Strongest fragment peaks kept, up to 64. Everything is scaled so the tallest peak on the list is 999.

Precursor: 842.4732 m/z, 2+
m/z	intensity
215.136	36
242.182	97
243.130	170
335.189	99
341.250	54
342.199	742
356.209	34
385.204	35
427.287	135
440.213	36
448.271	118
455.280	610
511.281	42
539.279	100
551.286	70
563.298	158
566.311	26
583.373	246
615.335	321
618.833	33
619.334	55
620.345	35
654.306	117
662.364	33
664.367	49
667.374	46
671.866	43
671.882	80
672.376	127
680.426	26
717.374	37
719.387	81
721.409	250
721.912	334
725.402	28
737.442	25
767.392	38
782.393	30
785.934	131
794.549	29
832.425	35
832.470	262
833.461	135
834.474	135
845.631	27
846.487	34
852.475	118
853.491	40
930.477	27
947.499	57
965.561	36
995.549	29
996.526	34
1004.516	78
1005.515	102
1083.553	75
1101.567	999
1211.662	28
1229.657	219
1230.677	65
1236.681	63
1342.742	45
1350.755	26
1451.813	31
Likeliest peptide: IEVIKPGDLGVDLTSK
Estimated confidence: confident
Modified residues: none | Elemental formula: C75H130N18O25 | Monoisotopic mass: 1682.9455 Da | Error: -8.1 ppm | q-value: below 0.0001 | Order not fixed by the main ion series: T14-K16
Annotated peaks: 215.14 [a2], 242.18 [IK internal], 243.13 [b2], 335.19 [y3], 341.25 [VIK internal], 342.20 [b3], 385.20 [DLGV internal], 427.29 [a4], 440.21 [PGDLG internal], 448.27 [y4], 455.28 [b4], 539.28 [PGDLGV internal], 551.29 [y11++], 563.30 [y5], 583.37 [b5], 615.34 [y12++], 618.83 [b12++], 662.36 [y6], 671.88 [y13++], 680.43 [b6], 719.39 [y7], 721.41 [y14++], 721.91 [y14++ isotope], 737.44 [b7], 785.93 [y15++], 832.47 [y8], 833.46 [prec-H2O++], 852.48 [b8], 930.48 [y9-NH3], 947.50 [y9], 965.56 [b9], 1004.52 [y10], 1083.55 [y11-H2O], 1101.57 [y11], 1211.66 [y12-H2O], 1229.66 [y12], 1236.68 [b12], 1342.74 [y13]

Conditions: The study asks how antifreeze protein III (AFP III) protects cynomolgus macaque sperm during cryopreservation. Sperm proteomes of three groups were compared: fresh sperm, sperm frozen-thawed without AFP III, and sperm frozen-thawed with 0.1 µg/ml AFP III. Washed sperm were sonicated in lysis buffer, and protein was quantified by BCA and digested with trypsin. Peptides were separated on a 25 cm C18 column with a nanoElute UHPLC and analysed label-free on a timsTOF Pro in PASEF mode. The protein sample was treated with trypsin for digestion. The mass spectrometer was timsTOF Pro.